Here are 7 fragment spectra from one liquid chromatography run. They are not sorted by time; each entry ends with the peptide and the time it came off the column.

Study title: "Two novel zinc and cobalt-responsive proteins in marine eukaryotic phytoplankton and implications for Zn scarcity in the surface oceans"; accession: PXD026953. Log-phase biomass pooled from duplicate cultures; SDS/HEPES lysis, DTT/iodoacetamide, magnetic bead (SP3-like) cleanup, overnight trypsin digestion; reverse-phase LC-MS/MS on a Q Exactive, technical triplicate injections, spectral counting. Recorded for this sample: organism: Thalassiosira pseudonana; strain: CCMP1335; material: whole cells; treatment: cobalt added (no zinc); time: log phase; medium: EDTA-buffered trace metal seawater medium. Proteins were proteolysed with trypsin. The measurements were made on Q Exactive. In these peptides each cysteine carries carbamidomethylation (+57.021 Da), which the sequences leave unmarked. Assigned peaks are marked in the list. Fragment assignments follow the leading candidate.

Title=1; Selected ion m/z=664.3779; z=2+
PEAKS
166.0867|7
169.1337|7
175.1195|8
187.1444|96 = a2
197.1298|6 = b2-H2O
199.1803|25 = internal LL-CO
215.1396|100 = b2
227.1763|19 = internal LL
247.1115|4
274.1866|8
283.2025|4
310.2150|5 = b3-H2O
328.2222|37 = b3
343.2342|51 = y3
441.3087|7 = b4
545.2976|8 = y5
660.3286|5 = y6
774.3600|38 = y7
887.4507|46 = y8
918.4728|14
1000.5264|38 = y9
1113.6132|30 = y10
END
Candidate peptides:
#1 TLLLLNDSDPVK, probability 99%
RT (min): 86.4

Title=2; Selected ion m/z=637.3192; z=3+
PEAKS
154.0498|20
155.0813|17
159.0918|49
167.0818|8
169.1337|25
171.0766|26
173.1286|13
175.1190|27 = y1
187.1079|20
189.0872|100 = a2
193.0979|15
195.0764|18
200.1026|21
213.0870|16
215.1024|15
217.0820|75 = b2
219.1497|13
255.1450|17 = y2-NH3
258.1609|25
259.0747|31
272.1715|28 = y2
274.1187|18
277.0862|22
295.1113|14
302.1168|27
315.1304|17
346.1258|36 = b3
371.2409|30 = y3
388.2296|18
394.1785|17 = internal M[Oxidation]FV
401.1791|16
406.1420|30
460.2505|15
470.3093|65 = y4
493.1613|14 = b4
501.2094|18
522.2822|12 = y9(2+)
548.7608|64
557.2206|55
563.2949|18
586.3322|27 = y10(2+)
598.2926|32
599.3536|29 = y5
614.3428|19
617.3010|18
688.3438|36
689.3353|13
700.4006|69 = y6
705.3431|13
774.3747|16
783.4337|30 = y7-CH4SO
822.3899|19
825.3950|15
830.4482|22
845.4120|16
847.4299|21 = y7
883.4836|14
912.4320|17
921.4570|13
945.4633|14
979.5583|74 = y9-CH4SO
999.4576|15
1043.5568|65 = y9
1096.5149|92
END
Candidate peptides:
#1 SEEM[Oxidation]FVKPVM[Oxidation]TEVVPR, probability 99%
RT (min): 62.3

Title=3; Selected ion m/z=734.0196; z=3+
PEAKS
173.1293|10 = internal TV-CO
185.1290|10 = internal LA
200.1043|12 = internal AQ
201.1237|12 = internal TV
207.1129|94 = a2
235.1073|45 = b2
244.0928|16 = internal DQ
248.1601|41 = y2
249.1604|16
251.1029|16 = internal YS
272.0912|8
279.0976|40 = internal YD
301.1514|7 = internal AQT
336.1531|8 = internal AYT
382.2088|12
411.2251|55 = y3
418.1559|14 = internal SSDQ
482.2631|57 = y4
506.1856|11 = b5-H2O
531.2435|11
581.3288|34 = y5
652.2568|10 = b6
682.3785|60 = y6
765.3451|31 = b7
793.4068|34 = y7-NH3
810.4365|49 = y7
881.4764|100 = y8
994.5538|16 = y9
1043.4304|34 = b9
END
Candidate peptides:
#1 AYSSDQIYDYLAQTVAYTK, probability 99%
RT (min): 116.9

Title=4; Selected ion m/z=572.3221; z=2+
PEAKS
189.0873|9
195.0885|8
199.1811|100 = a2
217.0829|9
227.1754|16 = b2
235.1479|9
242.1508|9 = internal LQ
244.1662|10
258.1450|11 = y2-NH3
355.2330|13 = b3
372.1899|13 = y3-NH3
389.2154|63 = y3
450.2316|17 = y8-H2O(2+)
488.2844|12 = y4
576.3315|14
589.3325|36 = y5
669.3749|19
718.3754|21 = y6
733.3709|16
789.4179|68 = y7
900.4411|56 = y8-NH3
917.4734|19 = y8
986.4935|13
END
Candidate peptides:
#1 ILQAETVNQK, probability 99%
RT (min): 32.8

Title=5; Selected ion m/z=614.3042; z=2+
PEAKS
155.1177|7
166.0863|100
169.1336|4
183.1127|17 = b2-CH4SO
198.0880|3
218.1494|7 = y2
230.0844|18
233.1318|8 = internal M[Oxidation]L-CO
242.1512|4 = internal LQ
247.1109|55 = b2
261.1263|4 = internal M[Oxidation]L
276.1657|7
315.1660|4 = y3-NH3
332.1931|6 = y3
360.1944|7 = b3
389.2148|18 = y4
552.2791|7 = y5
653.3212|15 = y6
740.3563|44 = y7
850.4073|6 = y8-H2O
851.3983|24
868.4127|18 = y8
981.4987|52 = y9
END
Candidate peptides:
#1 VM[Oxidation]LQSTYGNAK, probability 99%
RT (min): 37.3

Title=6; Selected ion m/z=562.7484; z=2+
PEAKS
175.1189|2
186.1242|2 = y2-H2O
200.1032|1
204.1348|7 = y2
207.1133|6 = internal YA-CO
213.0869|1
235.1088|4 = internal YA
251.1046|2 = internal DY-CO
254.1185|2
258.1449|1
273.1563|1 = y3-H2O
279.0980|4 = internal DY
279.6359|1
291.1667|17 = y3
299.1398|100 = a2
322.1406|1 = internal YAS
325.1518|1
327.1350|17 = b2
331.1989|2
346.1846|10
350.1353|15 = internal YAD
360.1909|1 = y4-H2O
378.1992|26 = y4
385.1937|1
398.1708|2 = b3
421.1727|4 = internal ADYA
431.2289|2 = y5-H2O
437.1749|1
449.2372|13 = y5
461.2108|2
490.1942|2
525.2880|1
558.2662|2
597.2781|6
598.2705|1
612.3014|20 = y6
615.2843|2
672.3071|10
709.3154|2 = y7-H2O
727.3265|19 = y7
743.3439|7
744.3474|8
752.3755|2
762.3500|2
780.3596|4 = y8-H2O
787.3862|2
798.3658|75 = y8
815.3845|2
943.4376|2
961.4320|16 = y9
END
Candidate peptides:
#1 YYADYASSGK, probability 99%
RT (min): 34.1

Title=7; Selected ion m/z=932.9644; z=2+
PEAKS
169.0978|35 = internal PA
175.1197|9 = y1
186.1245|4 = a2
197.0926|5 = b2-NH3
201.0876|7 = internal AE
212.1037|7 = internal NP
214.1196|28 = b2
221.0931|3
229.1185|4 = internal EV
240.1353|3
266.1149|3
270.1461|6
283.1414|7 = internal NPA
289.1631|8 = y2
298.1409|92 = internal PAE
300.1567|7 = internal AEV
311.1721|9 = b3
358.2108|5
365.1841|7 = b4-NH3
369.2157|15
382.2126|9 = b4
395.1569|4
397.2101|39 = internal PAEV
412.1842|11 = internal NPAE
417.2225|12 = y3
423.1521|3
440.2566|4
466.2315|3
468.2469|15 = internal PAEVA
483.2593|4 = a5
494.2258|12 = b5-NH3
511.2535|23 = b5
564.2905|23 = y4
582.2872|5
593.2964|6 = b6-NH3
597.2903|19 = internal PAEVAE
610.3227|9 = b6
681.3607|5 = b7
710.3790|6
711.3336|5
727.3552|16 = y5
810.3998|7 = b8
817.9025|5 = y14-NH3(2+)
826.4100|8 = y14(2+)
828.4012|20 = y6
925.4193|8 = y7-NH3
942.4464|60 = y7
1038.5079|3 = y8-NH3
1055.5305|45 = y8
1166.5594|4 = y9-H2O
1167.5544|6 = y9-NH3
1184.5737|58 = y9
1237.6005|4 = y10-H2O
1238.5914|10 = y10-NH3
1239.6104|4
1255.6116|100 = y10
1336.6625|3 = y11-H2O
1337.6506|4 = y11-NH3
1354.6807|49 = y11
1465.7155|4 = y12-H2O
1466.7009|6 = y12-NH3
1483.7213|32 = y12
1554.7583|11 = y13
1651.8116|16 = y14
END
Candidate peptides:
#1 VNPAEVAEINTYFQNR, probability 99%
RT (min): 92.4